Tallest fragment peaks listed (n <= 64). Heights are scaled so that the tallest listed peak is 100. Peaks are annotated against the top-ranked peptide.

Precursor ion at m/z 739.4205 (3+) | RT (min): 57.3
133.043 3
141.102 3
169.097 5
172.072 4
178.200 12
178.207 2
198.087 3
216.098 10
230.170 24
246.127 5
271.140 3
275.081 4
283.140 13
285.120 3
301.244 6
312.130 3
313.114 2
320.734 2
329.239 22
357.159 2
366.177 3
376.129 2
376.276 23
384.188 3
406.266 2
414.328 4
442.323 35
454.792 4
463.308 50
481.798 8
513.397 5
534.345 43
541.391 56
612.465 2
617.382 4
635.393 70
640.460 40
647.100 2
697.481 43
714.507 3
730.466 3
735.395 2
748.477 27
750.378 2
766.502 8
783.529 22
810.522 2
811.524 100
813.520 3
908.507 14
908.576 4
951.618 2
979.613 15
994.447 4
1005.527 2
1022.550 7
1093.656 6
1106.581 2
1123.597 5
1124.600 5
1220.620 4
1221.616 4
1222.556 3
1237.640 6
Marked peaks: 133.043 [immonium C(cam)] | 141.102 [PA-CO internal] | 169.097 [PA internal] | 172.072 [GN internal] | 198.087 [NT-H2O internal] | 216.098 [NT internal] | 230.170 [whole tag] | 271.140 [VGN internal] | 275.081 [NC(+57.02) internal] | 283.140 [NPA internal] | 301.244 [a(1)] | 329.239 [b(1)] | 376.129 [TNC(+57.02) internal] | 376.276 [y(1)] | 384.188 [PANT internal] | 414.328 [a(2)] | 442.323 [b(2)] | 463.308 [y(2)] | 513.397 [a(3)] | 534.345 [y(3)] | 541.391 [b(3)] | 612.465 [a(4)] | 617.382 [y(4)-H2O] | 635.393 [y(4)] | 640.460 [b(4)] | 697.481 [b(5)] | 730.466 [y(5)-H2O] | 748.477 [y(5)] | 783.529 [a(6)] | 811.524 [b(6)] | 908.507 [y(6)] | 908.576 [b(7)] | 951.618 [a(8)] | 979.613 [b(8)] | 1005.527 [y(7)-NH3] | 1022.550 [y(7)] | 1093.656 [b(9)] | 1106.581 [y(8)-NH3] | 1123.597 [y(8)] | 1124.600 [y(8) iso1] | 1220.620 [y(9)-NH3] | 1221.616 [y(9)-NH3 iso1] | 1237.640 [y(9)]
Best match: (+229.16)-VIVVGNPANTNC(+57.02)LTASK(+229.16) (confidence 0.99)
Monoisotopic mass: 2215.2400 Da | Mass error: -0.2 ppm | Explained intensity: 90% | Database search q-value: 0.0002 | Taxon: Mus musculus

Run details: Sampled organism(s): Mus musculus. The sample: run type: fraction series; material: liver; genotype: Hlcs floxed; time: 24 h fasted; tmt mix: eGFP-injected control and iCre-injected Hlcs liver knockout; fraction: 11. Proteolysis: trypsin. Note that the data were acquired on Orbitrap Fusion Lumos with HCD fragmentation.